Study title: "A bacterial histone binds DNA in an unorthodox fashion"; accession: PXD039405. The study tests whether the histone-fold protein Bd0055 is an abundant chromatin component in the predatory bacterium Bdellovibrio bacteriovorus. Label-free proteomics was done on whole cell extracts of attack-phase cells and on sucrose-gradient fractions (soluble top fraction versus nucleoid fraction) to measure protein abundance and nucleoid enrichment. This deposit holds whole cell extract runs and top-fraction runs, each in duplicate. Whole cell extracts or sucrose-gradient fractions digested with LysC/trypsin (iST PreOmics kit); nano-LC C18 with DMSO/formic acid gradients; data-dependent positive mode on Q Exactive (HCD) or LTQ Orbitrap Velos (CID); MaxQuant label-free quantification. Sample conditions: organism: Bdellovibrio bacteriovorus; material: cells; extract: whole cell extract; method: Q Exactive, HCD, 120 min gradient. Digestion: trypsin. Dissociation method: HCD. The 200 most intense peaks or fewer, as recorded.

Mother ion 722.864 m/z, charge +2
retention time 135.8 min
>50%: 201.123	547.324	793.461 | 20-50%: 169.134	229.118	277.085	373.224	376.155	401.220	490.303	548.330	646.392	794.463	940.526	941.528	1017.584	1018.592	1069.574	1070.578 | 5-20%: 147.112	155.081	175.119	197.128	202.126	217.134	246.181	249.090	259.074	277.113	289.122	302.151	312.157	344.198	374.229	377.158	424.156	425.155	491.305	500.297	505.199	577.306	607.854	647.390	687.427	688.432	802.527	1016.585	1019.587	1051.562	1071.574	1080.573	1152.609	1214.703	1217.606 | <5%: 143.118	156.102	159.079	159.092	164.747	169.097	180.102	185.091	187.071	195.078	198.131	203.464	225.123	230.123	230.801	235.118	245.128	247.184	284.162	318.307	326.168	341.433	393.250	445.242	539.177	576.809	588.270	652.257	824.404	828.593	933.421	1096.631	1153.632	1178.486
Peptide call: DIM[Oxidation]EFFVGPFVK
Probability: 0.99
Not ruled out: nothing close
Modified residues: oxidation on M3 | Chemical formula: C70H101N13O18S | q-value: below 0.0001 | Neutral mass: 1443.713 Da | Residues the ladder does not order: D1-I2
Ions assigned: y1 at 147.112, GP internal at 155.081, a2 at 201.123, a2 iso1 at 202.126, PF-CO internal at 217.134, b2 at 229.118, b2 iso1 at 230.123, PF internal at 245.128, y2 at 246.181, y2 iso1 at 247.184, M[Oxidation]E-CO internal at 249.090, M[Oxidation]E-H2O internal at 259.074, M[Oxidation]E internal at 277.085, GPF internal at 302.151, b3-CH4SO at 312.157, PFV internal at 344.198, b3 at 376.155, b3 iso1 at 377.158, y3 at 393.250, FVGP internal at 401.220, M[Oxidation]EF internal at 424.156, M[Oxidation]EF internal iso1 at 425.155, y4 at 490.303, y4 iso1 at 491.305, b4 at 505.199, y5 at 547.324, y5 iso1 at 548.330, b5-CH4SO at 588.270, y6 at 646.392, y6 iso1 at 647.390, y7 at 793.461, y7 iso1 at 794.463, y8 at 940.526, y8 iso1 at 941.528, y9-H2O at 1051.562, y9 at 1069.574, y9 iso1 at 1070.578, y9 iso2 at 1071.574, y10-CH4SO at 1152.609